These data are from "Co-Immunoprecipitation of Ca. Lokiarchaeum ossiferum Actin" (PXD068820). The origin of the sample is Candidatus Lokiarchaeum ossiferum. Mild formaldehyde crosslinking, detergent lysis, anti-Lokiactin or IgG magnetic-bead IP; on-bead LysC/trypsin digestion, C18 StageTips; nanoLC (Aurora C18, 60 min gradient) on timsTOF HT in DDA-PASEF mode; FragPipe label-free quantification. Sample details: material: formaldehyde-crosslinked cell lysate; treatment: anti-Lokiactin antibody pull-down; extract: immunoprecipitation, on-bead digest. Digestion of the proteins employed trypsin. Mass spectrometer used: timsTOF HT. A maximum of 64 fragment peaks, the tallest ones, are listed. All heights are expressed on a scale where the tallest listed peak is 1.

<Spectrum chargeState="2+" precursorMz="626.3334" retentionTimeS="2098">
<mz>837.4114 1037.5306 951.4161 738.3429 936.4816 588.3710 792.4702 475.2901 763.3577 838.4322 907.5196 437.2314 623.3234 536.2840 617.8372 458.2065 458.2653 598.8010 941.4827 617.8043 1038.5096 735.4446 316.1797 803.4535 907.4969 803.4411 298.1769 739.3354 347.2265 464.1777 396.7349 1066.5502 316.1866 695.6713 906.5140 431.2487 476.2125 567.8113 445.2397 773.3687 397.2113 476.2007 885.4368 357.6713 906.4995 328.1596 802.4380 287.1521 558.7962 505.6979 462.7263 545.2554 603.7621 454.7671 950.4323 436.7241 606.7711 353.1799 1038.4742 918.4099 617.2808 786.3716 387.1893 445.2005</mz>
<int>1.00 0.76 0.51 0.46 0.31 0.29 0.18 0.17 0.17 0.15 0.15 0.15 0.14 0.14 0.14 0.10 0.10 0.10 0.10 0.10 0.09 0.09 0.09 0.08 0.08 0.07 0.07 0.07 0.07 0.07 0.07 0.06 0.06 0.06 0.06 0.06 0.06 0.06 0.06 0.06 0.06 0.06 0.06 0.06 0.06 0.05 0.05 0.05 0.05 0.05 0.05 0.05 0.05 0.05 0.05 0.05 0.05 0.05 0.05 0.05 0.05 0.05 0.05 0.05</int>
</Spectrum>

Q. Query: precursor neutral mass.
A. Applying (m/z − 1.00728) × 2 yields 1250.652 Da.

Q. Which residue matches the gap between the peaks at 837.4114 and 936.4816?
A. The gap equals 99.0702 and corresponds to valine (V), which has a residue mass of 99.0684.

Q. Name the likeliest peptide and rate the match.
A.
  TLTVVDSNFQK - confident

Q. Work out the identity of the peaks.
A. {"y7": 837.41, "y9": 1037.53, "y6": 738.34, "y8": 936.48, "y4": 536.28, "b3-18": 298.18, "internal-DSNF": 464.18, "b3": 316.19}

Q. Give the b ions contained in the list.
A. b3.